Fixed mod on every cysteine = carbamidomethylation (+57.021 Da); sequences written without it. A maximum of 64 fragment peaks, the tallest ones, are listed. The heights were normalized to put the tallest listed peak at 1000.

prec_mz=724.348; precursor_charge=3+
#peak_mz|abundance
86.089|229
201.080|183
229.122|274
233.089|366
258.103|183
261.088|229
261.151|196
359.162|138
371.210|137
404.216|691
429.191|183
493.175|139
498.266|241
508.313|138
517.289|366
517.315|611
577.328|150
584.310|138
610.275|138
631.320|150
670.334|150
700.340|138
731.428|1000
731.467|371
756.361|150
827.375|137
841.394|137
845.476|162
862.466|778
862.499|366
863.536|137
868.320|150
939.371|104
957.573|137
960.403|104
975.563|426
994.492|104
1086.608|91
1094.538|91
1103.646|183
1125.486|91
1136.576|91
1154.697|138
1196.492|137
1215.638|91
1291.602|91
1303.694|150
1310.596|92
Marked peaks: {"261.088": "b2+", "404.216": "y4+", "493.175": "b4-H2O+", "517.315": "y5+", "731.428": "y7+", "862.466": "y8+", "868.320": "b7+", "939.371": "b8+", "957.573": "y9-H2O+", "975.563": "y9+", "1086.608": "y10-NH3+", "1103.646": "y10+", "1196.492": "b10+", "1215.638": "y11-NH3+", "1303.694": "y12+"}
Matches:
1. EMYSVEEAEQLMTLISAAR [strong, 90%]
Mods: none
Elemental formula: C92H151N23O33S2
Calculated mass: 2170.0286 Da
Explained intensity: 46%
Bond coverage: 9 of 18
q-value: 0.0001
Protein: Protein O-GlcNAcase (OGA, O60502)
Protein positions: 109-127
Taxon: Homo sapiens
Precursor neutral mass: 2170.022 Da

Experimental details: Taxon: Homo sapiens. The sample: strain: 201B7 induced pluripotent stem cell line (passage 32); material: cell lysate tryptic digest. Digest: trypsin. Note that the instrument was TripleTOF 5600.